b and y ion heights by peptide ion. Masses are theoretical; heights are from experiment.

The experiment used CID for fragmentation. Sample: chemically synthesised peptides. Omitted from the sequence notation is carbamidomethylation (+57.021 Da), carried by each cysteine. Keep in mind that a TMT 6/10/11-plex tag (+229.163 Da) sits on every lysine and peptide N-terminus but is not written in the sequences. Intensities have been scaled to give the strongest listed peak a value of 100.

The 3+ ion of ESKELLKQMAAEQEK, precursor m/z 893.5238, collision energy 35
1023.597 [100] <b12++>
1152.148 [82] <b14++>
758.489 [63] <b7++>
833.457 [61] <y5+>
874.013 [58] <y11++>
923.557 [54] <b10++>
1160.679 [51] <y14++>
904.494 [49] <y6+>
376.276 [47] <y1+>
633.377 [47] <y3+>
1087.627 [46] <b13++>
762.419 [42] <y4+>
1035.534 [39] <y7+>
959.076 [37] <b11++>
760.929 [28] <y9++>
932.545 [28] <b4+>
1163.593 [28] <y8+>
817.471 [23] <y10++>
505.318 [19] <y2+>
1158.714 [19] <b6+>
1045.629 [16] <b5+>
359.213 [11] <b1+>
803.503 [11] <b3+>
523.318 [9] <b5++>
938.534 [9] <y12++>
402.255 [7] <b3++>
466.776 [7] <b4++>
579.860 [7] <b6++>
1520.851 [7] <y9+>
1117.163 [5] <y13++>
446.245 [4] <b2+>
1515.971 [4] <b7+>
1633.935 [4] <y10+>
1644.030 [4] <b8+>
1747.019 [4] <y11+>
1775.070 [2] <b9+>
1846.108 [2] <b10+>

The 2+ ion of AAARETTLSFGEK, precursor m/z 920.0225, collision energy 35
796.440 [100] <y5+>
1463.769 [89] <b12+>
376.276 [85] <y1+>
562.340 [61] <y3+>
709.408 [54] <y4+>
1111.620 [52] <y8+>
1043.605 [39] <b8+>
1240.662 [38] <y9+>
732.388 [36] <b12++>
1010.572 [31] <y7+>
1277.705 [31] <b10+>
1130.637 [29] <b9+>
728.425 [25] <b5+>
599.383 [24] <b4+>
372.244 [19] <b2+>
443.282 [19] <b3+>
1334.727 [18] <b11+>
909.524 [16] <y6+>
505.318 [15] <y2+>
301.207 [14] <b1+>
698.885 [12] <y10++>
667.867 [11] <b11++>
734.404 [11] <y11++>
769.922 [11] <y12++>
829.473 [10] <b6+>
1538.838 [7] <y12+>
930.521 [6] <b7+>
1467.800 [6] <y11+>
639.356 [5] <b10++>
556.313 [4] <y8++>
565.822 [4] <b9++>
1396.763 [4] <y10+>
415.240 [3] <b6++>
522.306 [2] <b8++>

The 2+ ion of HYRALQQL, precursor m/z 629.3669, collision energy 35
572.340 [100] <y5+>
563.820 [63] <b7++>
499.790 [19] <b6++>
891.505 [15] <y7+>
998.573 [8] <b6+>
367.229 [6] <b1+>
870.515 [6] <b5+>
435.761 [5] <b5++>
530.292 [5] <b2+>
686.394 [4] <b3+>
728.441 [4] <y6+>
379.219 [2] <b4++>
501.303 [2] <y4+>
757.431 [2] <b4+>
260.160 [1] <y2+>
388.219 [1] <y3+>

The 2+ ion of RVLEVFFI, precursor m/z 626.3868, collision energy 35
560.839 [100] <b7++>
598.424 [40] <b3+>
487.305 [35] <b6++>
973.603 [17] <b6+>
826.535 [8] <b5+>
364.237 [7] <b4++>
413.771 [7] <b5++>
279.170 [5] <y2+>
485.340 [4] <b2+>
727.466 [4] <b4+>
525.307 [3] <y4+>
1120.672 [3] <b7+>
426.239 [2] <y3+>
386.271 [1] <b1+>

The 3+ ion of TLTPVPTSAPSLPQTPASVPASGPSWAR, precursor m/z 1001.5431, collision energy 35
928.464 [100] <y9+>
1394.809 [54] <b12+>
1097.640 [42] <b9+>
861.452 [35] <y17++>
741.471 [29] <b5+>
804.910 [23] <y16++>
953.495 [21] <y19++>
1282.654 [17] <y13+>
1114.564 [12] <y11+>
1608.813 [12] <y16+>
1131.579 [10] <y23++>
673.342 [9] <y6+>
1027.532 [9] <y10+>
760.374 [8] <y7+>
1026.603 [8] <b8+>
692.354 [7] <y14++>
939.571 [7] <b7+>
642.402 [6] <b4+>
838.524 [6] <b6+>
904.968 [6] <y18++>
1281.725 [6] <b11+>
545.350 [5] <b3+>
831.411 [5] <y8+>
1032.529 [5] <y21++>
1185.601 [5] <y12+>
616.320 [4] <y5+>
1083.053 [4] <y22++>
1194.693 [4] <b10+>
1229.640 [4] <y25++>
1383.702 [4] <y14+>
1720.968 [4] <b15+>
1721.897 [4] <y17+>
444.302 [3] <b2+>
557.786 [3] <y11++>
756.384 [3] <y15++>
1181.114 [3] <y24++>
1511.760 [3] <y15+>
416.209 [2] <y8++>
432.235 [2] <y3+>
464.735 [2] <y9++>
1280.164 [2] <y26++>
1336.706 [2] <y27++>
1491.862 [2] <b13+>
1619.921 [2] <b14+>
1905.982 [2] <y19+>
331.218 [1] <b1+>
514.270 [1] <y10++>
519.267 [1] <y4+>
593.304 [1] <y12++>

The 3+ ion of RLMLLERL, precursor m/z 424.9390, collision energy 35
387.731 [100] <y6++>
493.307 [8] <b6++>
530.330 [3] <y4+>
417.246 [2] <y3+>
288.203 [1] <y2+>
372.244 [1] <b4++>
643.414 [1] <y5+>

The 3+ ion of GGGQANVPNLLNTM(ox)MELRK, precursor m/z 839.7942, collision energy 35
813.442 [100] <b7+>
714.373 [38] <b6+>
804.444 [25] <y11++>
376.276 [12] <y1+>
600.330 [12] <b5+>
852.971 [12] <y12++>

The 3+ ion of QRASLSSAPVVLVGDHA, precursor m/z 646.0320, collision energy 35
719.933 [100] <b12++>
613.856 [89] <b10++>
663.391 [69] <b11++>
855.491 [57] <b15++>
515.796 [37] <b8++>
564.322 [37] <b9++>
785.483 [34] <b5+>
498.231 [29] <y5+>
611.315 [29] <y6+>
632.848 [29] <y13++>
769.467 [29] <b13++>
797.978 [23] <b14++>
480.277 [20] <b7++>
489.274 [17] <y10++>
399.162 [14] <y4+>
710.383 [14] <y7+>
711.883 [14] <y15++>
809.452 [14] <y8+>
906.504 [14] <y9+>
1030.584 [11] <b8+>
227.114 [9] <y2+>
576.306 [9] <y12++>
342.141 [6] <y3+>
393.245 [6] <b5++>
453.756 [6] <y9++>
514.330 [6] <b2+>
872.515 [6] <b6+>
672.399 [3] <b4+>
676.364 [3] <y14++>
789.934 [3] <y16++>
959.547 [3] <b7+>

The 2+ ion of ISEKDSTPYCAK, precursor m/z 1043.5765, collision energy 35
867.460 [100] <y5+>
1055.539 [98] <y7+>
1031.614 [97] <b5+>
872.453 [42] <y11++>
1219.693 [38] <b7+>
764.416 [30] <y9++>
607.344 [17] <y3+>
1170.566 [17] <y8+>
1743.899 [17] <y11+>
916.587 [16] <b4+>
376.276 [13] <y1+>
447.313 [13] <y2+>
1527.824 [13] <y9+>
968.507 [12] <y6+>
1118.646 [12] <b6+>
1479.810 [12] <b9+>
1710.877 [11] <b11+>
559.329 [9] <b3+>
820.424 [7] <b10++>
855.942 [7] <b11++>
1639.840 [7] <b10+>
343.254 [6] <b1+>
740.408 [4] <b9++>
770.407 [4] <y4+>
828.937 [4] <y10++>
430.286 [3] <b2+>
1656.867 [3] <y10+>
610.350 [2] <b7++>
1316.746 [1] <b8+>

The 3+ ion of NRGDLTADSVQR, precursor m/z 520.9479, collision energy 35
336.685 [100] <b4++>
536.783 [100] <b8++>
489.278 [64] <y4+>
889.474 [30] <y8+>
580.299 [24] <b9++>
693.862 [21] <b11++>
629.833 [16] <b10++>
604.305 [14] <y5+>
675.342 [12] <y6+>
776.390 [11] <y7+>
393.227 [9] <b5++>
479.269 [8] <b7++>
175.119 [6] <y1+>
250.661 [5] <b2++>
443.751 [5] <b6++>
279.172 [3] <b3++>
402.246 [3] <y3+>
303.178 [2] <y2+>
338.175 [2] <y6++>
672.363 [2] <b4+>
785.447 [2] <b5+>